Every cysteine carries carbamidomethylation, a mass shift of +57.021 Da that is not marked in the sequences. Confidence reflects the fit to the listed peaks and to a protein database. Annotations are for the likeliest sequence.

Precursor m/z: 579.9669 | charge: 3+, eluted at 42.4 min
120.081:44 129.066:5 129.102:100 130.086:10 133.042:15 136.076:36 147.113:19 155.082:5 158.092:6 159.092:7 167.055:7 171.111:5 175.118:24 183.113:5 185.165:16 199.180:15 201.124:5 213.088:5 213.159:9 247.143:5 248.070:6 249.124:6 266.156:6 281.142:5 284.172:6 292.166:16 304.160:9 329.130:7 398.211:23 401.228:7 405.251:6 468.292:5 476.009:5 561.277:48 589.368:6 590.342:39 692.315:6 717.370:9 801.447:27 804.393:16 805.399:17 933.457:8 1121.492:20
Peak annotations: 129.102 (y1-H2O) | 130.086 (y1-NH3) | 136.076 (Imm-Y) | 147.113 (y1) | 281.142 (y5²⁺) | 284.172 (y2) | 292.166 (b2) | 398.211 (y4) | 401.228 (b7-H2O²⁺) | 405.251 (b3) | 561.277 (y5) | 717.370 (y7) | 801.447 (b7-H2O) | 804.393 (y8) | 1121.492 (y11)
Sequence: YKIVLDSDSGVYGGHK
Certainty: 0.99
Elemental formula: C78H120N20O25 | Precursor error: +3.2 ppm | Backbone bonds with an ion: 9 of 15 | Precursor neutral mass: 1736.879 Da | Peptide ends: one end was not made by the enzyme

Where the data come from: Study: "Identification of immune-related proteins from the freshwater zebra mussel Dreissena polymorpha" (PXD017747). Taxonomy: Dreissena polymorpha. The sample was digested using trypsin. Analysis was carried out on Q Exactive HF.